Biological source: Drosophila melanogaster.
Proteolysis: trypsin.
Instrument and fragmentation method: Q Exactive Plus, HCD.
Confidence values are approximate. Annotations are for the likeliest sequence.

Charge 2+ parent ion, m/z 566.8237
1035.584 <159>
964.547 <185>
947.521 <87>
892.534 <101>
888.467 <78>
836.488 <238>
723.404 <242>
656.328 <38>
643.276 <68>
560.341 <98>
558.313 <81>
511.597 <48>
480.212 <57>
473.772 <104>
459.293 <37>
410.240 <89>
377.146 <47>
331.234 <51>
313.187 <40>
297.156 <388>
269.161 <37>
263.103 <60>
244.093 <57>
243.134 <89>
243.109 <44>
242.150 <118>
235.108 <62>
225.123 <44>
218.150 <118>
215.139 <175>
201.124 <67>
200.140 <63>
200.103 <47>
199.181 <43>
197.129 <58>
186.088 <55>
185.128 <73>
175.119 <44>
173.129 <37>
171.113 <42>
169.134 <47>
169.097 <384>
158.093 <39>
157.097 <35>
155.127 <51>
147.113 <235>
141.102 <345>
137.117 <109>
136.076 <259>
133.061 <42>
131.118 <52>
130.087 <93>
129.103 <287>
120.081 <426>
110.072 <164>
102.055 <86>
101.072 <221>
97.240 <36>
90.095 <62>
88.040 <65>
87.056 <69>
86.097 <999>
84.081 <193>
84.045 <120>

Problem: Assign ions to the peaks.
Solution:
147.113,y1+ +K
218.150,y2+ +A
331.234,y3+ +L
459.293,y4+ +Q
560.341,y5+ +T
723.404,y6+ +Y
836.488,y7+ +L
964.547,y8+ +Q
1035.584,y9+ +A
169.097,b2+ +PA
297.156,b3+ +Q
410.240,b4+ +L
129.103,y1-H2O+
130.087,y1-NH3+
200.140,y2-H2O+
201.124,y2-NH3+
947.521,y8-NH3+
473.772,y8-H2O++
141.102,a2+
269.161,a3+
558.313,p-NH3++
185.128,internal LA
200.103,internal AQ
242.150,internal QL
313.187,internal AQL
84.045,immonium Q-NH3
84.081,immonium K-NH3
86.097,immonium L/I
101.072,immonium Q
136.076,immonium Y

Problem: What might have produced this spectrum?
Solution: PAQLYTQLAK
Conf.: 0.99

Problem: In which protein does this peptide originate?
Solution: Bifunctional purine biosynthesis protein ATIC (BEST:GH11240, Q9VC18), residues 214 to 223; it is shared, with other genes numbering 1.